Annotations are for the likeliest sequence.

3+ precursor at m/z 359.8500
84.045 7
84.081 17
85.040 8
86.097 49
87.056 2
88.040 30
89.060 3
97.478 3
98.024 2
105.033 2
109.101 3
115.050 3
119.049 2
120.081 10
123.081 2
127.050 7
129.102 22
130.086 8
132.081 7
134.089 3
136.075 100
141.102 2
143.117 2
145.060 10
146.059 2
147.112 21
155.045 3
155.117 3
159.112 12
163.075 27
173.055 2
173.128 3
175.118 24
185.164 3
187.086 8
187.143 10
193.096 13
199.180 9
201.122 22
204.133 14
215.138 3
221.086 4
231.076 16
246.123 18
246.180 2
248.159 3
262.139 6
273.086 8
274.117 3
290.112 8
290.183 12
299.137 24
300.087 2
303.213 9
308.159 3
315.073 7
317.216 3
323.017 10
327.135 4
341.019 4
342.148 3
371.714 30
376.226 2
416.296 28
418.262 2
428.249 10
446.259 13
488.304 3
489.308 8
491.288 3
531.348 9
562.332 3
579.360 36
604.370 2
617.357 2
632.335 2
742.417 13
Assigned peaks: 175.118 y1, 303.213 y2, 416.296 y3, 579.360 y4, 290.183 y4^2, 742.417 y5, 371.714 y5^2, 173.055 b2, 562.332 y4-NH3, 155.045 b2-H2O, 88.040 a1, 145.060 a2, 299.137 internal YY-CO, 327.135 internal YY, 84.081 immonium K-NH3, 86.097 immonium L/I, 136.075 immonium Y
Possible identities: {"DGYYYLKR": 0.99}
Mods: none
Calculated mass: 1076.5291 Da
Precursor mass error: -0.9 ppm
Bonds covered: 6 of 7
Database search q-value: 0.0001
From protein: Vitamin H transporter (VHT1, P53241)
Protein positions: 584-591
Observed mass: 1076.528 Da
Residues the ladder does not order: D1-G2

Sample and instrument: The specimen is from Saccharomyces cerevisiae. Sample conditions: material: whole cell lysate, affinity pulldown eluate; medium: YPD; time: mid-exponential phase. Enzyme: trypsin. Mass spectrometer used: Q Exactive.